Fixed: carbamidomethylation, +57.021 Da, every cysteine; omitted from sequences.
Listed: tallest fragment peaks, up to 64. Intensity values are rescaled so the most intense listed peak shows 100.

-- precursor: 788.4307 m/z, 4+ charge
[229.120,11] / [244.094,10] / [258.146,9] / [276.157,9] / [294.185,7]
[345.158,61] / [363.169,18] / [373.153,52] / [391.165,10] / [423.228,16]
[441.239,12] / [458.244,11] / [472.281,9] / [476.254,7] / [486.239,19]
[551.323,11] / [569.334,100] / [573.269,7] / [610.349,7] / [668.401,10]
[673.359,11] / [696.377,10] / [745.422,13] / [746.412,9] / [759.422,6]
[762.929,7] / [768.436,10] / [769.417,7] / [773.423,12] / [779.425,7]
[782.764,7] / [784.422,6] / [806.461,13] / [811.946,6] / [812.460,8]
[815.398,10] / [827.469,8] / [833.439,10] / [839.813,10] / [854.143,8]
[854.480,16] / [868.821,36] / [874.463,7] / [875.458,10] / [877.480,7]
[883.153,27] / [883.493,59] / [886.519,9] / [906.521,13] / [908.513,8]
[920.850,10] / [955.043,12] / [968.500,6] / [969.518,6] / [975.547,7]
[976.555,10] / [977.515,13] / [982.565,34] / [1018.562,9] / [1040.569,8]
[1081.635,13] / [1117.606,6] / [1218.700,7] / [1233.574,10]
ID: none found
Measured neutral mass: 3149.694 Da

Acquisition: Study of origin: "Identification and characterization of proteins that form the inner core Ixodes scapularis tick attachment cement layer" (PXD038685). Species in the dataset: Ixodes scapularis and Oryctolagus cuniculus. The sample: extract: urea protein extract, trypsin digest. The protease here was trypsin. For these measurements the instrument was Q Exactive HF.